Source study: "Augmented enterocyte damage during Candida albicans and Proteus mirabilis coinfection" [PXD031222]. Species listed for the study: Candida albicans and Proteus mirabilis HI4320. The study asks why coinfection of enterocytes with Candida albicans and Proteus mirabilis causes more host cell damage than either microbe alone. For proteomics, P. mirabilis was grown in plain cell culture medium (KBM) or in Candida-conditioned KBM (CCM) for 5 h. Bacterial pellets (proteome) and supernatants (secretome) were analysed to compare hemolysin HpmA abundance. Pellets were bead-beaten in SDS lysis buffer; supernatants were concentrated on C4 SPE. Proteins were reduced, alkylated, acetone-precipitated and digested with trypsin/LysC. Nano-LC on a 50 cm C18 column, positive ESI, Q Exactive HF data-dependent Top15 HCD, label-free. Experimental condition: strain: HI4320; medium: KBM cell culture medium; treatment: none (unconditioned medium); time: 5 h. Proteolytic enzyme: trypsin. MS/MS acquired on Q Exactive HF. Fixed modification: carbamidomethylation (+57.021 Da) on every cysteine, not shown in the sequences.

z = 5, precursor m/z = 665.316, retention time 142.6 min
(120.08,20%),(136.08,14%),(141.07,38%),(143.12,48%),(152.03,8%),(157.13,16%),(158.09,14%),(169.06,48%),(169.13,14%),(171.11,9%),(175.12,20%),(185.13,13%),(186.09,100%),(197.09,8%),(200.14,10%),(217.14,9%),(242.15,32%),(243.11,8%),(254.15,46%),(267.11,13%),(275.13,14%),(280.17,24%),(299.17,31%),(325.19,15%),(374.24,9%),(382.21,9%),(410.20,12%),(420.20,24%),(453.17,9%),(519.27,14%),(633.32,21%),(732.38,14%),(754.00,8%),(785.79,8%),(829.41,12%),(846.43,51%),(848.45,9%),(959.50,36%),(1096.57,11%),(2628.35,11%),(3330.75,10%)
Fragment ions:
m/z 120.08: Imm-F
m/z 136.08: Imm-Y
m/z 143.12: internal GL-CO
m/z 157.13: internal LA-CO
m/z 158.09: a(2)
m/z 169.06: b(2)-NH3
m/z 171.11: internal GL
m/z 175.12: y(1)
m/z 185.13: internal LA
m/z 186.09: b(2)
m/z 242.15: internal LAG
m/z 243.11: internal GGQ
m/z 267.11: internal HE
m/z 275.13: internal HH
m/z 299.17: b(3)
m/z 410.20: b(5)-NH3
m/z 420.20: y(3)
m/z 519.27: y(4)
m/z 633.32: y(5)
m/z 732.38: y(6)
m/z 829.41: y(7)-NH3
m/z 846.43: y(7)
m/z 959.50: y(8)
m/z 1096.57: y(9)
Proposed sequence: ANLAGLMDGYFHHEADIEGGQHLNVNVMNR
Estimated confidence: highly likely
Could also be: nothing close
Mods: none
Molecular formula: C142H216N44O45S2
Matched intensity: 71%
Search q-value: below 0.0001
Protein match: Formate acetyltransferase (pflB, B4EV98)
Residues: 684-713